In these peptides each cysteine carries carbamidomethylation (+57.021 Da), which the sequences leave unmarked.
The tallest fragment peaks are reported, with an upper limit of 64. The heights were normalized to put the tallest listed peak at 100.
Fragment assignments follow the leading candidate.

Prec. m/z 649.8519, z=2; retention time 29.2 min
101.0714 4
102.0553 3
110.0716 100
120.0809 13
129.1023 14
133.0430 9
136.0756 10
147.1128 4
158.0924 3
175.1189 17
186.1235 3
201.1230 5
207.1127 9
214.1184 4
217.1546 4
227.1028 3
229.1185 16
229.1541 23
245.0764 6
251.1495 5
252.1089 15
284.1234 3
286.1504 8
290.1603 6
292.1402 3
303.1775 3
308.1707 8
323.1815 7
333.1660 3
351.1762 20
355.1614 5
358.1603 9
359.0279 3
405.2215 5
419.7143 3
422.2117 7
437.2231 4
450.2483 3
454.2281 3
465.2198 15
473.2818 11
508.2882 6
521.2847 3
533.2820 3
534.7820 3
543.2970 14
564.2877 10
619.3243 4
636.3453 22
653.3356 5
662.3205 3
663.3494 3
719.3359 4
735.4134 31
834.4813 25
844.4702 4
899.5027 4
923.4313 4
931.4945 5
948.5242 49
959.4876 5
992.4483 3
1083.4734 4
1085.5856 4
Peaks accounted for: 175.1189 y1, 303.1775 y2, 473.2818 y4, 636.3453 y5, 735.4134 y6, 834.4813 y7, 948.5242 y8, 1085.5856 y9, 543.2970 y9(2+), 214.1184 b2, 351.1762 b3, 465.2198 b4, 564.2877 b5, 663.3494 b6, 158.0924 y1-17, 286.1504 y2-17, 619.3243 y5-17, 931.4945 y8-17, 534.7820 y9-17(2+), 333.1660 b3-18, 186.1235 a2, 323.1815 a3, 437.2231 a4, 251.1495 LH internal, 252.1089 HN internal, 450.2483 HNVV internal, 101.0714 Imm-Q, 110.0716 Imm-H, 136.0756 Imm-Y
Sequence: (+43.01)-GLHNVVYGIQR [very high]
Formula: C57H91N19O16; Monoisotopic mass: 1297.6891 Da; Mass error: +0.1 ppm; Intensity explained: 66%; Order not shown by the fragments: G1-L2, G8-I9

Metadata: Source species: Homo sapiens. Sample conditions: material: lung tissue; clinical group: lung squamous cell carcinoma tumor; method: label-free LC-MS/MS, Q Exactive, basic reversed-phase fractionation; fraction: bRPLC fraction 01. Cleaved with trypsin. Fragmentation: HCD.